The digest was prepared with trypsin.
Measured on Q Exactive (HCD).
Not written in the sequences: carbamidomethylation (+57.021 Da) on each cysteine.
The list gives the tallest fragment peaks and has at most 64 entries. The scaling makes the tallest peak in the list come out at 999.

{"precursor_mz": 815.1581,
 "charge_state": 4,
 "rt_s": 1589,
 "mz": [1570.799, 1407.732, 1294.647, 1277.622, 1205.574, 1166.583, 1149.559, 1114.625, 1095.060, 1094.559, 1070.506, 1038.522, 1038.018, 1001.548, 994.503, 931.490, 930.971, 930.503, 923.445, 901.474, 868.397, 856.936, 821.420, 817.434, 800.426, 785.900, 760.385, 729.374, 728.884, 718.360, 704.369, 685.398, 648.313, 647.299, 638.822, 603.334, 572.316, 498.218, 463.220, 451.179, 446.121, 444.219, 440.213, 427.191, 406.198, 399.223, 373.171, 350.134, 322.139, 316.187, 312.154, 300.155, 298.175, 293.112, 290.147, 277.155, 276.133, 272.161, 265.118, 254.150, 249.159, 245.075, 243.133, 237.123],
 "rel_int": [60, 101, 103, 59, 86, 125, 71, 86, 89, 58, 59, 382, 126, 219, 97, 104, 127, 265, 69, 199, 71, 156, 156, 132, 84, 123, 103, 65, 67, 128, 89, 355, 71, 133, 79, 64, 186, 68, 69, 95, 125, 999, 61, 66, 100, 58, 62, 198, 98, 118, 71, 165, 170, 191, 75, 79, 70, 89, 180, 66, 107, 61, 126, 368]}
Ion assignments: 290.147: y2 +DR; 444.219: y4 +PG; 572.316: y5 +K; 685.398: y6 +L; 800.426: y7 +D; 901.474: y8 +T; 1038.522: y9 +H; 1166.583: y10 +Q; 1294.647: y11 +Q; 1407.732: y12 +L; 704.369: y12^2+; 1570.799: y13 +Y; 785.900: y13^2+; 821.420: y14^2+ +A; 856.936: y15^2+ +A; 994.503: y18^2+ +GAF; 1038.018: y19^2+ +S; 1094.559: y20^2+ +L; 316.187: b3 +TIT; 1070.506: b9; 427.191: y4-NH3; 1149.559: y10-NH3; 1277.622: y11-NH3; 638.822: y11-H2O^2+; 298.175: b3-H2O; 647.299: b6-H2O; 760.385: b7-H2O; 923.445: b8-H2O; 237.123: internal TY-CO; 243.133: internal EL; 249.159: internal LY-CO; 265.118: internal TY; 276.133: internal GAF; 277.155: internal LY; 293.112: internal YE; 300.155: internal GEL; 322.139: internal TYG; 350.134: internal YGE; 406.198: internal ELY; 451.179: internal TYGE; 463.220: internal YGEL; 1095.060: y20^2+ M+1
Suggested sequence: TITYGELYELSGAFAAYLQQHTDLKPGDR, probability 0.99
Modified residues: none; Share of listed intensity explained: 75%; Bonds covered: 17 of 28; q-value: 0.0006; Neutral mass: 3256.603 Da
Probably co-isolated: SLADELALVDVLEDK, 2+, precursor 815.43. Ions: 272.161: b3; 603.334: y5; 718.360: y6; 817.434: y7; 1001.548: y9